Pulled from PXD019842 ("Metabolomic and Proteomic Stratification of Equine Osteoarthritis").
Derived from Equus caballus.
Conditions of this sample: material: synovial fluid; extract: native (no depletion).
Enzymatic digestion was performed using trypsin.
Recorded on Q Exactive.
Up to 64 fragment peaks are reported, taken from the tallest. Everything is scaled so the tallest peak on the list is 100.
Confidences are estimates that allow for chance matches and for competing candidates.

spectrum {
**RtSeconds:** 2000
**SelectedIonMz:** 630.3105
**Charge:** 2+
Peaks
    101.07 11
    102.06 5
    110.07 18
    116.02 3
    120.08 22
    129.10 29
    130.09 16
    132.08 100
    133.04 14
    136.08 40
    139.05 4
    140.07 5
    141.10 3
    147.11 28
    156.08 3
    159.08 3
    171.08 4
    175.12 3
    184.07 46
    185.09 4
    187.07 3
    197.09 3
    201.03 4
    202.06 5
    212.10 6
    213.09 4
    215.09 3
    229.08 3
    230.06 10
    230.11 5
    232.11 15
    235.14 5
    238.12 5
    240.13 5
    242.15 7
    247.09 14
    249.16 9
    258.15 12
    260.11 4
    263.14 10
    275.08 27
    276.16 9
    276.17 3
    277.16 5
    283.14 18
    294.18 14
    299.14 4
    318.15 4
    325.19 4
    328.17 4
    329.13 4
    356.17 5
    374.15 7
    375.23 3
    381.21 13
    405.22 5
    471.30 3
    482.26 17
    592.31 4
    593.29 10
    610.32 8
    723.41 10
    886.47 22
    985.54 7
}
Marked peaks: 147.11 (y1), 294.18 (y2), 381.21 (y3), 482.26 (y4), 610.32 (y5), 723.41 (y6), 886.47 (y7), 985.54 (y8), 275.08 (b2), 374.15 (b3), 129.10 (y1-H2O), 130.09 (y1-NH3), 276.17 (y2-H2O), 277.16 (y2-NH3), 592.31 (y5-H2O), 593.29 (y5-NH3), 247.09 (a2), 405.22 (internal-YLQ), 101.07 (imm(Q)), 120.08 (imm(F)), 133.04 (imm(C(cam))), 136.08 (imm(Y))
Assignment: (+57.02)-GC(+57.02)VYLQTSFK, probable
Modified residues: carbamidomethylation on the N-terminus and carbamidomethylation on C2; Calculated mass: 1258.6016 Da; Error: +3.8 ppm; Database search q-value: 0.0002; Observed mass: 1258.606 Da; Order not shown by the fragments: G1-C2